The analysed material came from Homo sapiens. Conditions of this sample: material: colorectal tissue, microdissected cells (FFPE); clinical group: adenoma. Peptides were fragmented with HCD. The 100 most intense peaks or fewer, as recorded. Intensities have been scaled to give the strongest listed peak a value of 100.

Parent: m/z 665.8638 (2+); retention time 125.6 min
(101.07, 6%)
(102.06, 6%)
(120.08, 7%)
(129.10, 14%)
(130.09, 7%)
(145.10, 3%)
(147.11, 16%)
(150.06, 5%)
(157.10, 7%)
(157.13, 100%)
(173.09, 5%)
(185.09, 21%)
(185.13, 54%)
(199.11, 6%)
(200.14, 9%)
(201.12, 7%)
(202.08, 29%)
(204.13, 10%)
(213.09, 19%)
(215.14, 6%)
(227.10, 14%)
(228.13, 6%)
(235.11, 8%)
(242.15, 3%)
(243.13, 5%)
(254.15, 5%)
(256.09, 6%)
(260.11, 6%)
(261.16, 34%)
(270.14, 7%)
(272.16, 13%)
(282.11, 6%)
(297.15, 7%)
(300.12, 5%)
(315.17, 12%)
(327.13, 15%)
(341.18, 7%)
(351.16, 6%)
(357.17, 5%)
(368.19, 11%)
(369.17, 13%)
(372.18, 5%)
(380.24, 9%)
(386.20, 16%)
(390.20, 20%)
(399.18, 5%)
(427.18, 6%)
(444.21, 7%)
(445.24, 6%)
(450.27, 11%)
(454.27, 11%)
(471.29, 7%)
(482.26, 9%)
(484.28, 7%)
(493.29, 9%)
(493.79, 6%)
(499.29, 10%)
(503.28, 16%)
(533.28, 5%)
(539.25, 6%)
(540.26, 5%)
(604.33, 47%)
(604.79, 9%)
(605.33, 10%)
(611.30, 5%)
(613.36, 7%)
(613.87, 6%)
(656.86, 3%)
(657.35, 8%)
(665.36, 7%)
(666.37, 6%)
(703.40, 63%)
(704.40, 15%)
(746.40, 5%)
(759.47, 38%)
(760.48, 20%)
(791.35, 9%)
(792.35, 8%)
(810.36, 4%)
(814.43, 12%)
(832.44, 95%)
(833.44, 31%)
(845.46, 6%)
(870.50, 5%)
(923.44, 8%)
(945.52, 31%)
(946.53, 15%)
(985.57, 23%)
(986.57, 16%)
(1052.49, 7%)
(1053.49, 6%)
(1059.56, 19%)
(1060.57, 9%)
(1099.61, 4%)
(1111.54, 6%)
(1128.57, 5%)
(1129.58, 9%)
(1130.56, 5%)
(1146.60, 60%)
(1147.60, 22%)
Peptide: ALSNLEVTLEGGK
Probability correct: 99%
Close rivals: none
Formula: C57H99N15O21
Precursor error: -0.7 ppm
Share of listed intensity explained: 67%
From protein: Fermitin family homolog 1 (FERMT1, Q9BQL6)
Protein positions: 346-358
Measured neutral mass: 1329.713 Da
Residues whose order the peaks leave open: A1-L2
Peak labels:
102.06	imm E
129.10	y1-H2O
130.09	y1-NH3
147.11	y1
157.13	a2
185.13	b2
200.14	int NL-CO
201.12	int LS
202.08	int SN
204.13	y2
215.14	int TL
228.13	int NL
243.13	int LE
254.15	b3-H2O
261.16	y3
272.16	b3
297.15	int LSN-H2O
315.17	int LSN
357.17	int NLE
368.19	b4-H2O
369.17	b4-NH3
372.18	y4-H2O
386.20	b4
390.20	y4
444.21	int SNLE
471.29	a5
482.26	b5-NH3
499.29	b5
503.28	y5
604.33	y6
605.33	y6 isotope
611.30	b6-NH3
656.86	parent-H2O²⁺
657.35	parent-NH3²⁺
703.40	y7
704.40	y7 isotope
814.43	y8-H2O
832.44	y8
833.44	y8 isotope
945.52	y9
946.53	y9 isotope
1059.56	y10
1060.57	y10 isotope
1129.58	y11-NH3
1146.60	y11
1147.60	y11 isotope